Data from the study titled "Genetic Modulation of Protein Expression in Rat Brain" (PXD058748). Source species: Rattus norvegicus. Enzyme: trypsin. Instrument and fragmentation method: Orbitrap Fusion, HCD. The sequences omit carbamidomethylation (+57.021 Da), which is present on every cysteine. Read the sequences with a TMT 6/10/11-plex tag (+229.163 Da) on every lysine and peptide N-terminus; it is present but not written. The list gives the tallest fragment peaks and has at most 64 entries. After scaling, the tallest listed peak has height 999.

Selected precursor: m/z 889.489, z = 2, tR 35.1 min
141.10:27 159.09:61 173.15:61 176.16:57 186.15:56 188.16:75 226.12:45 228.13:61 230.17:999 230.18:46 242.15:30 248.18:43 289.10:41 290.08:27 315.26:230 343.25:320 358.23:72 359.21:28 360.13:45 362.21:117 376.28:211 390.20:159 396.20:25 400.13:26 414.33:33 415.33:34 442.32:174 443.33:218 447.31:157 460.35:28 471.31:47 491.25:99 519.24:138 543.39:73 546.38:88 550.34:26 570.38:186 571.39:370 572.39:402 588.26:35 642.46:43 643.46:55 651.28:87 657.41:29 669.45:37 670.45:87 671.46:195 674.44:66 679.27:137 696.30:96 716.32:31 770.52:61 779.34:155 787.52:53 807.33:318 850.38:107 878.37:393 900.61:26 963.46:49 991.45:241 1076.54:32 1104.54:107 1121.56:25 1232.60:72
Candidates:
* CECQALLQVAK | near certain
Elemental formula: C70[13C]8H134N18[15N]2O22S2; Calculated mass: 1776.9632 Da; Share of listed intensity explained: 52%; Bonds covered: 10 of 10; Source protein: cGMP-dependent 3',5'-cyclic phosphodiesterase (Pde2a, Q01062); Protein positions: 379-389; Species: Rattus norvegicus
What each peak is:
  230.17 tag ion
  360.13 internal CQA
  362.21 a1
  376.28 y1
  390.20 b1
  447.31 y2
  491.25 a2
  519.24 b2
  546.38 y3
  651.28 a3
  657.41 y4-NH3
  674.44 y4
  679.27 b3
  779.34 a4
  787.52 y5
  807.33 b4
  850.38 a5
  878.37 b5
  900.61 y6
  963.46 a6
  991.45 b6
  1076.54 a7
  1104.54 b7
  1232.60 b8